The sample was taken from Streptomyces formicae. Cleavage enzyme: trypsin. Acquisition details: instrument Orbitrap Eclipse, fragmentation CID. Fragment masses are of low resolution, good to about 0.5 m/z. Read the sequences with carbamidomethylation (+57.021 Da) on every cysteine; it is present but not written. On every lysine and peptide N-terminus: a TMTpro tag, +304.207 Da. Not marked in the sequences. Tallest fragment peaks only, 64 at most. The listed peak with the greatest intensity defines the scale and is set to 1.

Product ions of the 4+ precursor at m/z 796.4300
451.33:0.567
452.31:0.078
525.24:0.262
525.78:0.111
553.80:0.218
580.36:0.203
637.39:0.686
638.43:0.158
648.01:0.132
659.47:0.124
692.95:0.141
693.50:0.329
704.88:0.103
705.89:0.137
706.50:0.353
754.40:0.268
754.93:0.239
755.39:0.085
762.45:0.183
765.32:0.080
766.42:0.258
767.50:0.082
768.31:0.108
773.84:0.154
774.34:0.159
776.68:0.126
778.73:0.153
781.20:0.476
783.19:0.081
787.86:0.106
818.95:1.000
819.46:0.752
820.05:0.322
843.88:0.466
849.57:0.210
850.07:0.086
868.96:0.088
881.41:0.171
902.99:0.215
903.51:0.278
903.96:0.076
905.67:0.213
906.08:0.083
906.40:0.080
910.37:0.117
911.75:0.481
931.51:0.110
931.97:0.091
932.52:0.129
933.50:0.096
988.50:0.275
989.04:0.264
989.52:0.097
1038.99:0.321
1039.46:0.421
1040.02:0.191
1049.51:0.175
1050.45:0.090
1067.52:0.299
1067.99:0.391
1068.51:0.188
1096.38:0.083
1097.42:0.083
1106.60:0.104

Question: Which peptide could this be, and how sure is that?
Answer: VKGQCLNVEPAGNTGPADEGEK, firm, 99%

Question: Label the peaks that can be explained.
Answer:
451.33 → y1
452.31 → y1 isotope
580.36 → y2
637.39 → y3
638.43 → y3 isotope
648.01 → b6++
704.88 → b7++
754.40 → b8++
766.42 → y4
767.50 → y4 isotope
773.84 → y13++
818.95 → b9++
881.41 → y5
902.99 → b11++
931.51 → b12++
988.50 → b13++
1039.46 → b14++
1049.51 → y7
1050.45 → y7 isotope
1067.99 → b15++
1106.60 → y8

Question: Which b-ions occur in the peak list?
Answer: b6, b7, b8, b9, b11, b12, b13, b14 and b15.

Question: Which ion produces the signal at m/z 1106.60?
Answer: The signal at m/z 1106.60 corresponds to y8, namely the last 8 residues (GPADEGEK), charge 1+.

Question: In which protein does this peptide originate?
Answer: Penicillin amidase (KY5_3385c, A0A291QA90), residues 695 to 716.